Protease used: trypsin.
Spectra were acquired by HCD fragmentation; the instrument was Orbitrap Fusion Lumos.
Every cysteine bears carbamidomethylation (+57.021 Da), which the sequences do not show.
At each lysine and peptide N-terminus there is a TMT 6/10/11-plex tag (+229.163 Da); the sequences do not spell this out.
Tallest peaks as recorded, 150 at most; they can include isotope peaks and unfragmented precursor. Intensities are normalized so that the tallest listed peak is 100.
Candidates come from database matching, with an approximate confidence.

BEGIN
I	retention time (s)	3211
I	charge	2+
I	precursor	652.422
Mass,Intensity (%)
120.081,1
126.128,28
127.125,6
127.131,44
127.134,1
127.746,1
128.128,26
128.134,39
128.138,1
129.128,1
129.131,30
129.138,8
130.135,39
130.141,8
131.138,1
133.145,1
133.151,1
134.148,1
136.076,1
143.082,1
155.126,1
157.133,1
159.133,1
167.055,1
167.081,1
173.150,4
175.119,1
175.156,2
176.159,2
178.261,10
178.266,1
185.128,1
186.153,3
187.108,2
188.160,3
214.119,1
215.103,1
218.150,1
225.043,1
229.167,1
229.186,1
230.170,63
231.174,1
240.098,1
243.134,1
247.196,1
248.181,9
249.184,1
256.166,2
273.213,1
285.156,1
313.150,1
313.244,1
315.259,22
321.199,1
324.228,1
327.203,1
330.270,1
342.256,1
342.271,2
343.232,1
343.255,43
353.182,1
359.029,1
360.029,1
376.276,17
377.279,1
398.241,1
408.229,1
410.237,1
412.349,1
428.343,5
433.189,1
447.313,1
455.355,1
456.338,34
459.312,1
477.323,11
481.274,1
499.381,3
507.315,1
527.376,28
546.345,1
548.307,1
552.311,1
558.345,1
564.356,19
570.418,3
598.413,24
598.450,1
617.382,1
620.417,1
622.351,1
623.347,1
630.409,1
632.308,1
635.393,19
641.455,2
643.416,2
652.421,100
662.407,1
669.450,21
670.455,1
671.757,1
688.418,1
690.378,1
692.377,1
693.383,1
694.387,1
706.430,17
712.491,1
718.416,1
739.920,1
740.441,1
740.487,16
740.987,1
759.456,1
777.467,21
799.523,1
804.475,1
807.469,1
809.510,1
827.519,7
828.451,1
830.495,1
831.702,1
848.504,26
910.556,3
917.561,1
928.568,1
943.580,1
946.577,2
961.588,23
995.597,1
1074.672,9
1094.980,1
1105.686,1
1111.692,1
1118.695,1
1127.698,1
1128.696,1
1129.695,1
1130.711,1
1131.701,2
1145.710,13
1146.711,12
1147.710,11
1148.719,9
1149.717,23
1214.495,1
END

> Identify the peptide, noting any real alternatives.
LLAAAASTK [firm]

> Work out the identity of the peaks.
- 652.421: prec++
- 230.170: intact tag
- 127.131: reporter
- 343.255: b1
- 128.134: reporter
- 130.135: reporter
- 456.338: b2
- 129.131: reporter
- 527.376: b3
- 126.128: reporter
- 128.128: reporter
- 848.504: y7
- 598.413: b4
- 961.588: y8
- 315.259: a1
- 777.467: y6
- 669.450: b5
- 564.356: y3
- 635.393: y4
- 706.430: y5
- 376.276: y1
- 740.487: b6
- 477.323: y2
- 129.138: reporter
- 130.141: reporter
- 827.519: b7
- 127.125: reporter
- 428.343: a2
- 499.381: a3
- 910.556: b8-H2O
- 570.418: a4
- 643.416: prec-H2O++
- 641.455: a5
- 256.166: internal LAA
- 712.491: a6
- 943.580: y8-H2O
- 799.523: a7
- 809.510: b7-H2O
- 546.345: y3-H2O
- 327.203: internal LAAA
- 214.119: internal AAA
- 131.138: reporter
- 231.174: intact tag isotope
- 928.568: b8
- 185.128: internal LA
- 617.382: y4-H2O
- 688.418: y5-H2O
- 830.495: y7-H2O
- 759.456: y6-H2O
- 459.312: y2-H2O
- 129.128: reporter
- 377.279: y1 isotope
- 285.156: internal AAAA
- 127.134: reporter
- 128.138: reporter
- 670.455: b5 isotope
- 143.082: internal AA
- 157.133: internal LA-CO

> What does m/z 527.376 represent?
At m/z 527.376: b3, corresponding to the first 3 residues (LLA), charge 1+.

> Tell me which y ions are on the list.
y1, y2, y3, y4, y5, y6, y7 and y8.